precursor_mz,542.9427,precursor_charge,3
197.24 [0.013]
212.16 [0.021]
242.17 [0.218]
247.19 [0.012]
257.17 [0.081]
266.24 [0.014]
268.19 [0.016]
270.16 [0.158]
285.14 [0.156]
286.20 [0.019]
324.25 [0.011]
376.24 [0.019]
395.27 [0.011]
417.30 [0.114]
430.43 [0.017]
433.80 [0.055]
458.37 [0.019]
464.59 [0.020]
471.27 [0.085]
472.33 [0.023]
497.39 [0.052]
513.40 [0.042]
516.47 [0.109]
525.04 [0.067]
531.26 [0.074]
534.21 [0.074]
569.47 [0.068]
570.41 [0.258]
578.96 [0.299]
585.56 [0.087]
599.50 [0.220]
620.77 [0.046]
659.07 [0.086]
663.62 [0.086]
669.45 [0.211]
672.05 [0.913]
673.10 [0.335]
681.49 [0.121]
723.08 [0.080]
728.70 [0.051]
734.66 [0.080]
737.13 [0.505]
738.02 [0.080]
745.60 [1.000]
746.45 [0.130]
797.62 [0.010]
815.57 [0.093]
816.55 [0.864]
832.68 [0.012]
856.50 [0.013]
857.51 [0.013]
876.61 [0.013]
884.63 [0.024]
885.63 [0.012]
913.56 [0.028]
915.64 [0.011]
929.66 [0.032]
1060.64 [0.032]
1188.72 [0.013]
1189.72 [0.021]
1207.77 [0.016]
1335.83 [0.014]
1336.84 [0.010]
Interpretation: HFGENR[+10.0083]LEGFFQK[+8.0142] 99%
PTMs: a heavy SILAC label on R6 and a heavy SILAC label on K13
Molecular formula: C62[13C]12H105N15[15N]6O20
Calculated mass: 1625.8069 Da
Backbone bonds with an ion: 6 of 12
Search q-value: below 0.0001
Protein's organism: Staphylococcus aureus
Order not fixed by the main ion series: G3-E4, N5-R6, L7-F10, F11-Q12
Peak identities:
745.60  y12++
672.05  y11++
737.13  b12++
578.96  y9++
599.50  b10++
285.14  b2
471.27  b4
257.17  a2
472.33  b4 M+1
876.61  y7

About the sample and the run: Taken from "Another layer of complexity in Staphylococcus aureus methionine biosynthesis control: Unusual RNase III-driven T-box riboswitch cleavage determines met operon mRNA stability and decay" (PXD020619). The analysed material came from Staphylococcus aureus subsp. aureus str. Newman. Sample conditions: strain: Newman; material: cells; medium: chemically defined medium without methionine; treatment: methionine addition after methionine deprivation; dose: 10 mM methionine. The protease used was trypsin. Fragment m/z values are accurate only to about 0.5.